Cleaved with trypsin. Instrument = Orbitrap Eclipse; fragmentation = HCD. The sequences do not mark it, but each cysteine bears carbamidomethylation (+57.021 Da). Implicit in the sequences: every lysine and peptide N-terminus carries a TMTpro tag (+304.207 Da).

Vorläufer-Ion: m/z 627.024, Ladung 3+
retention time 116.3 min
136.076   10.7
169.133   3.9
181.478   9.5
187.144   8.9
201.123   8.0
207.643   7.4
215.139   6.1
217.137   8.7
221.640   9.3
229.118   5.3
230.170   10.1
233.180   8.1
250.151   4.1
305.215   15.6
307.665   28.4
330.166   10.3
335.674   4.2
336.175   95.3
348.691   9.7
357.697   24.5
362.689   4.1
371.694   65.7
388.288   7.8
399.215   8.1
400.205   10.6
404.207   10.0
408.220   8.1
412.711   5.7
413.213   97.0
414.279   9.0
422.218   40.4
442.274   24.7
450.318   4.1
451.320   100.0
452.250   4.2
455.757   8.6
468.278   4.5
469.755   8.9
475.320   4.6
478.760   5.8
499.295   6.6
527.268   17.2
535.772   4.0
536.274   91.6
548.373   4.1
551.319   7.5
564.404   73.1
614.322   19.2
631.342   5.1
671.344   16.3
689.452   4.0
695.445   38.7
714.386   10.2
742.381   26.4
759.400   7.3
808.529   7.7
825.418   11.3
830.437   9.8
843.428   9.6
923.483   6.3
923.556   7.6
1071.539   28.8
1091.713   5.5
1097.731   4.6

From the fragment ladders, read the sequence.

The precursor is at m/z 627.024, its charge is 3+, and its neutral mass is 1878.050 Da.

y ladder (C-terminus first), start = water + proton (19.018):
y1 451.320: +432.302 = K(+304.21)
y2 564.404: +113.084 = L/I
y3 695.445: +131.041 = M
y4 808.529: +113.084 = L/I
y5 923.556: +115.027 = D
Last y -> MH+ (whole peptide): 955.50 = a stretch that the mass alone does not identify

b ladder (N-terminus first), start = proton (1.007):
b1 442.274: +441.267 = H with the terminal +304.21
b2 499.295: +57.021 = G
b3 614.322: +115.027 = D
b4 671.344: +57.022 = G
b5 742.381: +71.037 = A
b6 843.428: +101.047 = T
b8 1071.539: +228.111 = perhaps D + L/I, or E + V, or M + P (order unknown)

From b 843.428, y 923.556 and the neutral mass: 113.08 = L/I

Spectrum assigned to HGDGATLDIMLK (calc. 1878.053 Da). Caveat: nothing in these steps tells L from I.

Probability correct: 99%
Matched peaks:
187.144,TL-CO internal
201.123,LD-CO internal
215.139,TL internal
221.640,b1++
229.118,LD internal
250.151,b2++
305.215,cleaved tag
307.665,b3++
330.166,TLD internal
336.175,b4++
362.689,b5-H2O++
371.694,b5++
413.213,b6-H2O++
414.279,a1
422.218,b6++
442.274,b1
451.320,y1
469.755,b7-H2O++
478.760,b7++
499.295,b2
527.268,b8-H2O++
536.274,b8++
564.404,y2
614.322,b3
671.344,b4
695.445,y3
714.386,a5
742.381,b5
808.529,y4
825.418,b6-H2O
843.428,b6
923.556,y5
1071.539,b8